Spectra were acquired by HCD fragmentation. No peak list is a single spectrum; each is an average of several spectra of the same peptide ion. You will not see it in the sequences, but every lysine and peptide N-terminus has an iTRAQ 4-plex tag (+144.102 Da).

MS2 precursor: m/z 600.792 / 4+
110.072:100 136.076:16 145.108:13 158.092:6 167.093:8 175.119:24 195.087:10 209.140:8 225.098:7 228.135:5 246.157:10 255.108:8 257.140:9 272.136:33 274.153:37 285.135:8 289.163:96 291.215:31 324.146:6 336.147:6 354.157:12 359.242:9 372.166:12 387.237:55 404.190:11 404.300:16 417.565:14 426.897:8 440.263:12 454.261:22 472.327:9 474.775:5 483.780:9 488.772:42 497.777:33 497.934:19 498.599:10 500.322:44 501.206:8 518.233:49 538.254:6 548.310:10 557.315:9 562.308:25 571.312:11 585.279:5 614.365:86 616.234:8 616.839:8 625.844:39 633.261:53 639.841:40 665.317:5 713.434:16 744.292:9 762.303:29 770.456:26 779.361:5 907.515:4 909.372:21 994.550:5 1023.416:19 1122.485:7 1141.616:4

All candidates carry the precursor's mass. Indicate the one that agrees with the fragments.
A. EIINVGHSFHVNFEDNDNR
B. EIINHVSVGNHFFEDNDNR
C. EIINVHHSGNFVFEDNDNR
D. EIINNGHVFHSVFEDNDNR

Answer: A

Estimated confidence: very high
Marked peaks:
- 110.072: Imm-H
- 145.108: tag ion
- 158.092: y(1)-NH3+
- 167.093: int GH-CO
- 175.119: y(1)+
- 195.087: int GH
- 225.098: int HS
- 228.135: int IN
- 246.157: a(1)+
- 257.140: int FH-CO
- 272.136: y(2)-NH3+
- 274.153: b(1)+
- 285.135: int FH
- 289.163: y(2)+
- 354.157: int HSF-H2O
- 359.242: a(2)+
- 372.166: int HSF
- 387.237: b(2)+
- 404.190: y(3)+
- 426.897: b(10)+++
- 454.261: b(7)++
- 472.327: a(3)+
- 488.772: b(8)-H2O++
- 497.777: b(8)++
- 497.934: b(12)+++
- 500.322: b(3)+
- 501.206: y(4)-NH3+
- 518.233: y(4)+
- 562.308: b(9)-H2O++
- 571.312: b(9)++
- 614.365: b(4)+
- 616.234: y(5)-NH3+
- 633.261: y(5)+
- 639.841: b(10)++
- 713.434: b(5)+
- 744.292: y(6)-H2O+
- 762.303: y(6)+
- 770.456: b(6)+
- 907.515: b(7)+
- 909.372: y(7)+
- 994.550: b(8)+
- 1023.416: y(8)+
- 1122.485: y(9)+
- 1141.616: b(9)+